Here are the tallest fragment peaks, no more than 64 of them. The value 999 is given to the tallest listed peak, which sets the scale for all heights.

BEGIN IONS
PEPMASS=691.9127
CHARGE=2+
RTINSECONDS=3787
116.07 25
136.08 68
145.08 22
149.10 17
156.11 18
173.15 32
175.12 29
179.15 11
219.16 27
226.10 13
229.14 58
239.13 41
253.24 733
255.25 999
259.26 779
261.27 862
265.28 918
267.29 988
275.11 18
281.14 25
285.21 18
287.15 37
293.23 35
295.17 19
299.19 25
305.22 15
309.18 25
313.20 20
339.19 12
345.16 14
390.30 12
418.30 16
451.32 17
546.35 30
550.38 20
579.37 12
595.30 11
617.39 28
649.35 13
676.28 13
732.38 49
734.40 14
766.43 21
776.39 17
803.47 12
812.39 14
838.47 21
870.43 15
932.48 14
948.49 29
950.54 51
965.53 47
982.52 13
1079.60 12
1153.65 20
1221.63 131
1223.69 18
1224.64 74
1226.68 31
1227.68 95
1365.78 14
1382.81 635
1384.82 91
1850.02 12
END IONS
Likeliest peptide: (tmtpro)-IQAGEEK(tmtpro) [0.90]
Modified residues: a TMTpro tag on the N-terminus and a TMTpro tag on K7
Chemical formula: C48[13C]14H105N11[15N]4O19
Theoretical neutral mass: 1381.8062 Da
Precursor mass error: +3.3 ppm
Intensity explained: 11%
Backbone bonds with an ion: 5 of 6
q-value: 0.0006
Stretches of unproven order: G4-E5
Peak annotations:
390.30	a1
418.30	b1
451.32	y1
546.35	b2
617.39	b3
766.43	y4
803.47	b5
932.48	b6
948.49	y6-NH3
965.53	y6
1382.81	precursor

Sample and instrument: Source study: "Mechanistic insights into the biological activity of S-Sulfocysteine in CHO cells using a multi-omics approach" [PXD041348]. Sample origin: Cricetulus griseus. The sample: run type: fraction series; strain: CHO-K1 GS; material: cells; extract: tryptic peptides, high pH reversed-phase fraction; fraction: fraction 2. Proteins were cut into peptides with trypsin. Instrument | timsTOF Pro.